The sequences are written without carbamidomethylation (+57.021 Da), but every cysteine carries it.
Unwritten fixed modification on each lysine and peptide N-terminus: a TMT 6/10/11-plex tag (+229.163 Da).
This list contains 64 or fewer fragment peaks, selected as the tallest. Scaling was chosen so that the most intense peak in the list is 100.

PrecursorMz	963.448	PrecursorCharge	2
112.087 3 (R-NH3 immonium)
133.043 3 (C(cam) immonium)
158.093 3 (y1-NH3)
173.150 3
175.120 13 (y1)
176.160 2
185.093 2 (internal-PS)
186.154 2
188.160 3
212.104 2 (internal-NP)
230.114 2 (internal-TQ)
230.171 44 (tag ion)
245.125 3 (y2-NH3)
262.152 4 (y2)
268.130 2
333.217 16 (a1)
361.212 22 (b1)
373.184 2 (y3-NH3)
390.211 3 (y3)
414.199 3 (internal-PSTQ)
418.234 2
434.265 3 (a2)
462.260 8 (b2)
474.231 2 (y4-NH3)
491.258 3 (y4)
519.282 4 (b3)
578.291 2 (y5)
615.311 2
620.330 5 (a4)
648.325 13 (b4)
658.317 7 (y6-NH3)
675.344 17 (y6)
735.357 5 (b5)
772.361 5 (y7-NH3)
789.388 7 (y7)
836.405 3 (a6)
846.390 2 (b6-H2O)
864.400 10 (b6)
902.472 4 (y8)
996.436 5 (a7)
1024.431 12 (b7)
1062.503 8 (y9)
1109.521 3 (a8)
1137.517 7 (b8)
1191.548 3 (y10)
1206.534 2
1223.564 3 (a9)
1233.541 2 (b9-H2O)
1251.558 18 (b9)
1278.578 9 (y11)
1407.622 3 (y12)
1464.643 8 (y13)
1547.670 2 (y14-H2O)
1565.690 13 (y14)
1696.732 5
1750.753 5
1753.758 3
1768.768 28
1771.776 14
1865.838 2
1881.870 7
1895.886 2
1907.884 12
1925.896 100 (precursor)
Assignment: MTGESECLNPSTQSR
Estimated probability: 99%
Other possibilities: none
Intensity explained: 81%
Protein: STE20-like serine/threonine-protein kinase (SLK, Q9H2G2)
Protein positions: 1206-1220
Organism: Homo sapiens
Measured neutral mass: 1924.881 Da
Residues whose order the peaks leave open: none

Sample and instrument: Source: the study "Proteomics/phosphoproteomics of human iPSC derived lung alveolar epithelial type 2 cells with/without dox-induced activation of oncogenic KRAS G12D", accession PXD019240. Material from Homo sapiens was analysed. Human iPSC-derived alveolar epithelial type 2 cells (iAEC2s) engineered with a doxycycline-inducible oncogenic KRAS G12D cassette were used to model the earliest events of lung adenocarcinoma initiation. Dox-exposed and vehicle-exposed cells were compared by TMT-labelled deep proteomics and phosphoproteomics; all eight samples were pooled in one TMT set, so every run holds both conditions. Conditions of this sample: strain: iPSC line with NKX2-1 GFP and SFTPC tdTomato reporters; material: iPSC-derived alveolar epithelial type 2 cells; genotype: doxycycline-inducible KRAS G12D in AAVS1; extract: whole proteome; tmt mix: doxycycline vs vehicle. Digestion was done with trypsin. Acquisition was done on Q Exactive HF-X. The software merged each recognised isotope cluster into one peak at charge 1.